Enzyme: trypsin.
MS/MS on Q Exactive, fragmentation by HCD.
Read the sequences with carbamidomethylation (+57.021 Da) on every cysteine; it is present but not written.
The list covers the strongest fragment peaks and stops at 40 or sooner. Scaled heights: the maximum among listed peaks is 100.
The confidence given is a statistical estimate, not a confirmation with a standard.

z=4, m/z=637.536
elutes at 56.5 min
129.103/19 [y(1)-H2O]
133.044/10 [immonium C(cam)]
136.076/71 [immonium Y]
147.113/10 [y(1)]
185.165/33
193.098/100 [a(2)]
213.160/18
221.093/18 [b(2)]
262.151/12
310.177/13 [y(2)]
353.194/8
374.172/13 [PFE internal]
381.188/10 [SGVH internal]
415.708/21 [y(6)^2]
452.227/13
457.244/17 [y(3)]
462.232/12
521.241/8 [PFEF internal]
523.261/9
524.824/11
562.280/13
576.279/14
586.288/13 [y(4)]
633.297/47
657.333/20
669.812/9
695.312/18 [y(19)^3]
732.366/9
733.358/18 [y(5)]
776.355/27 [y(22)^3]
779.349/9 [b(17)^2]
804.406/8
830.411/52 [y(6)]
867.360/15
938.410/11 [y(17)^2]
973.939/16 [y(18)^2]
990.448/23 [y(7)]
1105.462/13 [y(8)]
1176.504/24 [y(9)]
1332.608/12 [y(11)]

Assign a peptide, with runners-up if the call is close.
GYSGVHAAGDGDKGVADCPFEFYK - 0.99

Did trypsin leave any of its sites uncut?
Cleavage was missed after K13, for a total of 1.

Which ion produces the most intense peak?
m/z: 193.098 | Ion: a(2) | Description: the first 2 residues (GY), charge 1+, minus CO

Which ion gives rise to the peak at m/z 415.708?
m/z 415.708 corresponds to y(6)^2, i.e. the last 6 residues (PFEFYK), charge 2+.

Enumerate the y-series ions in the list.
y1, y2, y3, y4, y5, y6, y7, y8, y9, y11, y17, y18, y19 and y22.